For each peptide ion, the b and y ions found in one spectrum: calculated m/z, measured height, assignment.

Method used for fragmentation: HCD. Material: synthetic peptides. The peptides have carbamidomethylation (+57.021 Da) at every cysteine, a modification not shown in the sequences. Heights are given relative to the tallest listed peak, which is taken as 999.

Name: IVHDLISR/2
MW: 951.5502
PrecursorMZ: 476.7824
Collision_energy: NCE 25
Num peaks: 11
213.160 50 b2
262.151 10 y2
350.219 70 b3
370.706 999 y6^2
375.235 20 y3
420.240 170 y7^2
465.246 20 b4
488.319 60 y4
603.346 170 y5
740.405 250 y6
839.473 20 y7

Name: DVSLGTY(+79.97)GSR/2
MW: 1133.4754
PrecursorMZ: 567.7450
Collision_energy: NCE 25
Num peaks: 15
175.119 20 y1
215.103 300 b2
302.135 230 b3
319.172 50 y3
360.639 80 y6^2
415.219 20 b4
417.181 110 y7^2
460.697 250 y8^2
472.240 20 b5
510.232 10 y9^2
562.202 80 y4
663.250 140 y5
720.271 999 y6
833.355 190 y7
920.387 450 y8

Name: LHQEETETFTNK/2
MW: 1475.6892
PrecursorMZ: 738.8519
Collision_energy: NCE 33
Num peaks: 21
147.113 80 y1
251.150 999 b2
261.156 160 y2
362.203 160 y3
379.209 210 b3
484.720 10 b8^2
508.251 50 b4
509.272 100 y4
610.320 120 y5
637.294 50 b5
682.310 390 y11^2
738.342 150 b6
739.362 210 y6
840.410 70 y7
867.384 30 b7
968.432 40 b8
969.452 80 y8
1098.495 150 y9
1115.500 20 b9
1216.548 10 b10
1226.554 230 y10

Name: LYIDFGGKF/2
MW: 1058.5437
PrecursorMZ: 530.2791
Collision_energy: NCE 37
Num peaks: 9
166.086 749 y1
277.155 849 b2
294.181 410 y2
351.203 230 y3
408.224 559 y4
555.293 719 y5
670.320 999 y6
783.404 659 y7
946.467 150 y8

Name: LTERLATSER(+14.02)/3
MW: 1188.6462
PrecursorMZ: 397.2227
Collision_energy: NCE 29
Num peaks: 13
189.135 90 y1
215.139 30 b2
318.177 10 y2
405.209 60 y3
423.743 90 y7^2
488.265 300 y8^2
500.283 20 b4
506.257 90 y4
538.788 999 y9^2
577.294 50 y5
613.367 10 b5
684.404 20 b6
690.378 40 y6

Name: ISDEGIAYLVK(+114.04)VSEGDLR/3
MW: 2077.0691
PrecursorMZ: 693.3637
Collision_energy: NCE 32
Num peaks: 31
175.119 90 y1
201.123 240 b2
288.203 689 y2
316.150 100 b3
388.201 10 y7^2
403.230 30 y3
445.193 40 b4
460.251 220 y4
502.214 160 b5
509.270 180 y8^2
558.804 160 y9^2
589.294 200 y5
615.346 90 y10^2
676.326 999 y6
686.336 70 b7
696.878 100 y11^2
732.396 100 y12^2
775.394 829 y7
788.938 20 y13^2
817.449 50 y14^2
849.399 150 b8
881.970 20 y15^2
939.484 30 y16^2
962.483 40 b9
983.000 60 y17^2
1017.532 669 y8
1061.551 30 b10
1116.601 470 y9
1229.685 320 y10
1392.748 220 y11
1463.785 210 y12

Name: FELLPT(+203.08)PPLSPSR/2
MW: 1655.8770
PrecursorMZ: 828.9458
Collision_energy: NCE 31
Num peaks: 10
277.118 809 b2
359.204 40 y3
377.216 400 y7^2
390.202 999 b3
446.236 30 y4
503.286 110 b4
656.373 40 y6
753.425 320 y7
1154.605 350 y9
1267.689 20 y10